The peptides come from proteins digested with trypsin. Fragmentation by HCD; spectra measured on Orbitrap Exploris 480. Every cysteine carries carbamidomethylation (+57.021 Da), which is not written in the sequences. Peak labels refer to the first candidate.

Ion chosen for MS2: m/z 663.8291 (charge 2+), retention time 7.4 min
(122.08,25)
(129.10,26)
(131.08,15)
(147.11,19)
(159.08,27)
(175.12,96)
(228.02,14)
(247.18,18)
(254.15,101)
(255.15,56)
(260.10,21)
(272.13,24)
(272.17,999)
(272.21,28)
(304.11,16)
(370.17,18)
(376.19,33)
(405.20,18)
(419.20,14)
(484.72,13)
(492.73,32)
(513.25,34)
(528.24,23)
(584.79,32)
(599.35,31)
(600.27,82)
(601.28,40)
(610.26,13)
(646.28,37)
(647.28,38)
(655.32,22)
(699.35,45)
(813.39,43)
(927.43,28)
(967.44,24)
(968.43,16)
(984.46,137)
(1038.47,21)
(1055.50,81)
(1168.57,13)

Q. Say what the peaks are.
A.
| m/z | ion |
|---|---|
| 175.12 | y1 +R |
| 376.19 | y3 +SN |
| 513.25 | y4 +H |
| 600.27 | y5 +S |
| 699.35 | y6 +V |
| 813.39 | y7 +N |
| 927.43 | y8 +N |
| 984.46 | y9 +G |
| 492.73 | y9^2+ |
| 1055.50 | y10 +A |
| 528.24 | y10^2+ |
| 1168.57 | y11 +L |
| 584.79 | y11^2+ |
| 159.08 | b2 +GT |
| 272.13 | y2-NH3 |
| 967.44 | y9-NH3 |
| 1038.47 | y10-NH3 |
| 254.15 | b3-H2O |
| 131.08 | a2 |
| 655.32 | parent-NH3^2+ |

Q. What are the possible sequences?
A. {"GTLAGNNVSHSNR": "confident"}

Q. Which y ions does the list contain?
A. y1, y3, y4, y5, y6, y7, y8, y9, y10 and y11.

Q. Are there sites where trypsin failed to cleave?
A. Missed sites: 0.

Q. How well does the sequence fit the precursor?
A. Theoretical m/z = 663.8291, thus error = 0.0 ppm.

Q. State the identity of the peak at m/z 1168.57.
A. Ion: y11. m/z: 1168.57. Corresponds to the last 11 residues (LAGNNVSHSNR), charge 1+.